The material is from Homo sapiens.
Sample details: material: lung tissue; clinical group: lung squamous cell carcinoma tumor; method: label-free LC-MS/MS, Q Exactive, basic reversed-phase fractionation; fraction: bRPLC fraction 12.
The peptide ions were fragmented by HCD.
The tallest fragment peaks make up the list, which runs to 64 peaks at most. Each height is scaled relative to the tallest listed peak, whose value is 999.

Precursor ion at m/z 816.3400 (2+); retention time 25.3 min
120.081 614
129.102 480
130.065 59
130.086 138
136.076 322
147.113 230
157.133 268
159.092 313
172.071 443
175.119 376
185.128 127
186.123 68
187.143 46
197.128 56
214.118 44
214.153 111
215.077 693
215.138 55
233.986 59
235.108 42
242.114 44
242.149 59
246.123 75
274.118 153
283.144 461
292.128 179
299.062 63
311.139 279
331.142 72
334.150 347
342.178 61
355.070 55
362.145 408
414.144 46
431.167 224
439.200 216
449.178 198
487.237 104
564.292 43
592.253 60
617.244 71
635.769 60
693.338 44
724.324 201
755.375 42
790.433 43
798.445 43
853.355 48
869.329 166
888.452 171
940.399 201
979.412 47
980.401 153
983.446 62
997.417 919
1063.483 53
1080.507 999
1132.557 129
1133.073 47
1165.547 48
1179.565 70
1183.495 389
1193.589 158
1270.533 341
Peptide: (carb)-GNFSWGSEC(cam)C(cam)TRK
Reliability: high, 99%
Other contenders: n/a
Error: +2.3 ppm | Matched intensity: 53% | From protein: Small ribosomal subunit protein eS8 (RPS8, P62241) | Observed mass: 1630.665 Da
Fragment ions: y1 +K at 147.113, y4 +C(cam)TR at 564.292, y5 +C(cam) at 724.324, y7 +SE at 940.399, y8 +G at 997.417, y9 +W at 1183.495, y9^2 at 592.253, y10 +S at 1270.533, y10^2 at 635.769, b2 +(carb)-GN at 215.077, b3 +F at 362.145, b4 +S at 449.178, y1-H2O at 129.102, y1-NH3 at 130.086, y8-H2O at 979.412, y8-NH3 at 980.401, b4-H2O at 431.167, b5-H2O at 617.244, a3 at 334.150, internal FS at 235.108, internal SW-CO at 246.123, internal SW at 274.118, internal SWG at 331.142, imm F at 120.081, imm W at 159.092